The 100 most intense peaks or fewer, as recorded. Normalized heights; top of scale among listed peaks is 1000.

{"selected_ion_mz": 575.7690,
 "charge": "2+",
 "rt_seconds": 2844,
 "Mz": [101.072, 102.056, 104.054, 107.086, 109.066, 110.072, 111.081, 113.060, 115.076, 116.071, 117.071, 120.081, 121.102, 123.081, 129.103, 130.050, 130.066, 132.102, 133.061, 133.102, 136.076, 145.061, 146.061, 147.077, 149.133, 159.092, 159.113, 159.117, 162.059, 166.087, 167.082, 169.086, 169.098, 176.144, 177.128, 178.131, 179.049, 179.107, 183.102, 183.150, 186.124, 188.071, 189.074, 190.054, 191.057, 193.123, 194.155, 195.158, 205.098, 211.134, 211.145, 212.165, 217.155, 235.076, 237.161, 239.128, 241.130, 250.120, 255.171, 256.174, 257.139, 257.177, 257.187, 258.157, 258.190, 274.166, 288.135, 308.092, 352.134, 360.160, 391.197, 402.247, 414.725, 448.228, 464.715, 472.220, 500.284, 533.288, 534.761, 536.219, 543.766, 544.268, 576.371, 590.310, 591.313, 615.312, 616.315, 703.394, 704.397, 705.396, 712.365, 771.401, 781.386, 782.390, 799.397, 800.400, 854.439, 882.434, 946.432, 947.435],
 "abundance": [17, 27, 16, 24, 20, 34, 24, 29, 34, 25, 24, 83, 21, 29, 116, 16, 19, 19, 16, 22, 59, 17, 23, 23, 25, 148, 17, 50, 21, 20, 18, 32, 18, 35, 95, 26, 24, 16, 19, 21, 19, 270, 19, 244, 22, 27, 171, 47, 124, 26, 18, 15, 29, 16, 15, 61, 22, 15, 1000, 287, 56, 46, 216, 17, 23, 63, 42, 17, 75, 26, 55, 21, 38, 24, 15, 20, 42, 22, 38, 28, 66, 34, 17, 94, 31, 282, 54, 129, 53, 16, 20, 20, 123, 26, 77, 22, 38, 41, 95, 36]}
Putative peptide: TRLEDPSM[Oxidation]W (high, 99%)
Precursor error: +9.5 ppm | Share of listed intensity explained: 26% | Cleavages seen: 6 of 8 | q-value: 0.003 | Species: Mus musculus
Identified fragments: 205.098 = y1, 352.134 = y2, 536.219 = y4, 258.157 = b2, 500.284 = b4, 615.312 = b5, 712.365 = b6, 799.397 = b7, 946.432 = b8, 288.135 = y2-CH4SO, 472.220 = y4-CH4SO, 241.130 = b2-NH3, 781.386 = b7-H2O, 391.197 = b7-H2O 2+, 882.434 = b8-CH4SO, 464.715 = b8-H2O 2+, 771.401 = a7, 543.766 = parent-CH4SO 2+, 102.056 = immonium E, 104.054 = immonium M, 159.092 = immonium W, 544.268 = parent-CH4SO 2+ isotope, 616.315 = b5 isotope, 782.390 = b7-H2O isotope, 800.400 = b7 isotope, 947.435 = b8 isotope

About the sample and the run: Organism(s): Mus musculus. The sample: material: brain; strain: C57BL/KS; genotype: Lepr db/+; health: lean control; time: age 15 weeks. No protease was used to prepare these peptides. Fragmentation = HCD.